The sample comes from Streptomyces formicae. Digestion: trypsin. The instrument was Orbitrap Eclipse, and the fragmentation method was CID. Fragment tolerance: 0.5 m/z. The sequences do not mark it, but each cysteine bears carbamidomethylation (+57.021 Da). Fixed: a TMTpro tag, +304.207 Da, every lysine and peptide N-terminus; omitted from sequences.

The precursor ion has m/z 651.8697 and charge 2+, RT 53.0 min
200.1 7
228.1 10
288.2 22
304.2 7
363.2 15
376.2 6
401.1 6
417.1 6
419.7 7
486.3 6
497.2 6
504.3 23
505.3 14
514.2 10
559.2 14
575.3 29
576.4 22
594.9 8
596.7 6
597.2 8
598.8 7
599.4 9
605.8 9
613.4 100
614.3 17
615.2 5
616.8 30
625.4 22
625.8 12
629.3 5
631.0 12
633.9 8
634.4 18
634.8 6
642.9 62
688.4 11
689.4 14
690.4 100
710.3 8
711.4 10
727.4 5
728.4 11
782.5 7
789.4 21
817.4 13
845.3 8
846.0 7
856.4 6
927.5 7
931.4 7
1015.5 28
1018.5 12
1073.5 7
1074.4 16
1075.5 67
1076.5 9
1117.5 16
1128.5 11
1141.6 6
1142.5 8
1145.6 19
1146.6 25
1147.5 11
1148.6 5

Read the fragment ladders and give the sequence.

The precursor at m/z 651.8697, charge 2+, has a neutral mass of 1301.725 Da.

y-ion series, C-terminus onward, starting at 19.018 (water plus a proton):
y2 288.2: +269.2 = perhaps L/I + R (order unknown)
y3 417.1: +128.9 = E
y4 514.2: +97.1 = P
y5 613.4: +99.2 = V
y6 728.4: +115.0 = D
y7 856.4: +128.0 = Q
y8 927.5: +71.1 = A
Remainder from the last y ion to MH+: 375.2 = A with the terminal +304.21

b ladder, read from the N-terminal end, beginning with a proton (1.007):
b1 376.2: +375.2 = A with the terminal +304.21
b3 575.3: +199.1 = perhaps A + Q (order unknown)
b4 690.4: +115.1 = D
b5 789.4: +99.0 = V
b7 1015.5: +226.1 = perhaps E + P, or L/I + L/I (order unknown)
b8 1128.5: +113.0 = L/I
MH+ less water exceeds the last b ion by 156.2, corresponding to R

Matched to AAQDVPELR, 1301.726 Da calc. Telling L from I takes more than these masses.

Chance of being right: 99%
Fragment ions: 288.2 is y2+, 376.2 is b1+, 417.1 is y3+, 419.7 is y7-H2O++, 497.2 is y4-NH3+, 514.2 is y4+, 575.3 is b3+, 613.4 is y5+, 614.3 is y5+ isotope, 642.9 is parent-H2O++, 690.4 is b4+, 710.3 is y6-H2O+, 711.4 is y6-NH3+, 728.4 is y6+, 789.4 is b5+, 856.4 is y7+, 927.5 is y8+, 1015.5 is b7+, 1128.5 is b8+